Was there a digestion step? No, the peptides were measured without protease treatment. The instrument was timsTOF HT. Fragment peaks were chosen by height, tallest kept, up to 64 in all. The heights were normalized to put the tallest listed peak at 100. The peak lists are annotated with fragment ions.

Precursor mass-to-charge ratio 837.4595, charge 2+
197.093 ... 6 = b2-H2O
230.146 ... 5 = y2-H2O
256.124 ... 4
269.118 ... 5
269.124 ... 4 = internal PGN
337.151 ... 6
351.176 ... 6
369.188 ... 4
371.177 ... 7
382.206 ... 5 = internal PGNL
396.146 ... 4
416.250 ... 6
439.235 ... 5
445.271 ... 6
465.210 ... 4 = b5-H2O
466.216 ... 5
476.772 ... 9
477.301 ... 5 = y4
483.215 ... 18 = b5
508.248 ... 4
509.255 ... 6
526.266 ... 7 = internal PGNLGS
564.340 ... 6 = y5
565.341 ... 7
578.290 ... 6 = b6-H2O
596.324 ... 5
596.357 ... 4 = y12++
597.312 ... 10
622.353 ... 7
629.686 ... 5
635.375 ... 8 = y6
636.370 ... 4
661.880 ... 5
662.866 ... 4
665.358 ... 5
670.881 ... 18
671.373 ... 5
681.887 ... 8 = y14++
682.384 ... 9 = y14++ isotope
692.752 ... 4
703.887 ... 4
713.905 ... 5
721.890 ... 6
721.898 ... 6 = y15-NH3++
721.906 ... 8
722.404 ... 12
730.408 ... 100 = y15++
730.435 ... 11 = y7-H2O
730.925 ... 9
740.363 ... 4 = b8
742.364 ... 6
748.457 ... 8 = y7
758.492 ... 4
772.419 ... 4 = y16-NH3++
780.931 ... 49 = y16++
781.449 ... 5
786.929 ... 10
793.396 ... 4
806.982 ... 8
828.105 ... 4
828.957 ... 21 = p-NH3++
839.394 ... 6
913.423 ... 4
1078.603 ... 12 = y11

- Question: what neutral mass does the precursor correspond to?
  In daltons, 1672.904, from (m/z − 1.00728) × 2.

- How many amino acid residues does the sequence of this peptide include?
  The peptide is 17 residues long.

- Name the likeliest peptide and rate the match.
  [Acetyl]-ATPGNLGSSVLASKTKT, 99%

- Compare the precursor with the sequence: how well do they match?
  Theory gives m/z 837.4571; the error is then +2.9 ppm.

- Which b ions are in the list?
  b5 and b8.

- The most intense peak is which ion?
  The peak at m/z 730.408 belongs to y15++, i.e. the last 15 residues (PGNLGSSVLASKTKT), charge 2+.

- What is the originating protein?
  Phosphatidylinositol 5-phosphate 4-kinase type-2 alpha (Pip4k2a, O70172), residues 2 to 18.